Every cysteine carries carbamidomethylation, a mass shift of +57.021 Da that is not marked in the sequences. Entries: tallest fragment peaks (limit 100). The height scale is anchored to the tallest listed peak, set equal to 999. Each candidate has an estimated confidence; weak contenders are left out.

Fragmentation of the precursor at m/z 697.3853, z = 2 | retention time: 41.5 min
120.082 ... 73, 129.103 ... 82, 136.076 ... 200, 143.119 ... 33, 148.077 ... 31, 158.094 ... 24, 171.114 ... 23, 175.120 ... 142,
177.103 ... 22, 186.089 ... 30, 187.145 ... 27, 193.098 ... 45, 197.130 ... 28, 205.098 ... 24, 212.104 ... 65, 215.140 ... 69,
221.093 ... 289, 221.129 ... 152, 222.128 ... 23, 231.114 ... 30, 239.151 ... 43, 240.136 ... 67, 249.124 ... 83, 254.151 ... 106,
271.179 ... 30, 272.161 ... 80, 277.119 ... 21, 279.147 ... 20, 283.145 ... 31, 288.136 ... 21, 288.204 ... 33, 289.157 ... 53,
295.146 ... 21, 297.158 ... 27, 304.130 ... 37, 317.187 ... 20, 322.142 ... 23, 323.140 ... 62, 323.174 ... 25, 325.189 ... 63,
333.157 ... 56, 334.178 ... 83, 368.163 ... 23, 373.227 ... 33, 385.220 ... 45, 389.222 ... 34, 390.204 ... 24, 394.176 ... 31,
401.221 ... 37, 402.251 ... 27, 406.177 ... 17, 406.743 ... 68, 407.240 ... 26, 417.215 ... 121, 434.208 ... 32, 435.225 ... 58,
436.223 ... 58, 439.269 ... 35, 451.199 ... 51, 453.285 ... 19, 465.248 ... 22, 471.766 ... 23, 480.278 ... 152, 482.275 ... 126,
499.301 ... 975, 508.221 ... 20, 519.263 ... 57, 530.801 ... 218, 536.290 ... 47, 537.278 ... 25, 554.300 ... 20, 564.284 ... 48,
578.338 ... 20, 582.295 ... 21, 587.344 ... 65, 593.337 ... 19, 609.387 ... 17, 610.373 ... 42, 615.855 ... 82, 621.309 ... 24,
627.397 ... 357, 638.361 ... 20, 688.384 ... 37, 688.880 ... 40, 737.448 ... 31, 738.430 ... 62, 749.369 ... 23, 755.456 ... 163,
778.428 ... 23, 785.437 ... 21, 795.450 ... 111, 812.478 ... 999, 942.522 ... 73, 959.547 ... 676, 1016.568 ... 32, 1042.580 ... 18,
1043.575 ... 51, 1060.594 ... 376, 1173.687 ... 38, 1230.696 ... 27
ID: YGLTFGQKPNLR [high, 99%]
Intensity explained: 84% | Bond coverage: 11 of 11 | Protein: Podocan (PODN, Q7Z5L7) | Residues: 183-194 | Precursor neutral mass: 1392.756 Da | Stretches of unproven order: none
Fragment matches:
175.120	y1+
288.204	y2+
402.251	y3+
499.301	y4+
627.397	y5+
755.456	y6+
812.478	y7+
406.743	y7++
959.547	y8+
480.278	y8++
1060.594	y9+
530.801	y9++
1173.687	y10+
587.344	y10++
1230.696	y11+
615.855	y11++
221.093	b2+
334.178	b3+
435.225	b4+
582.295	b5+
158.094	y1-NH3+
271.179	y2-NH3+
385.220	y3-NH3+
482.275	y4-NH3+
610.373	y5-NH3+
738.430	y6-NH3+
795.450	y7-NH3+
942.522	y8-NH3+
471.766	y8-NH3++
1042.580	y9-H2O+
1043.575	y9-NH3+
578.338	y10-H2O++
417.215	b4-H2O+
564.284	b5-H2O+
621.309	b6-H2O+
749.369	b7-H2O+
193.098	a2+
554.300	a5+
688.384	prec-H2O++
688.880	prec-NH3++
143.119	internal GL-CO
171.114	internal GL
177.103	internal FG-CO
186.089	internal GQ
187.145	internal LT-CO
197.130	internal LT-H2O
205.098	internal FG
212.104	internal PN
215.140	internal LT
221.129	internal TF-CO
231.114	internal TF-H2O
249.124	internal TF
254.151	internal GLT-H2O
272.161	internal GLT
325.189	internal PNL
333.157	internal FGQ
434.208	internal TFGQ
453.285	internal KPNL
120.082	Imm-F
136.076	Imm-Y

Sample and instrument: Sample source (organism): Homo sapiens. The data were collected using HCD fragmentation.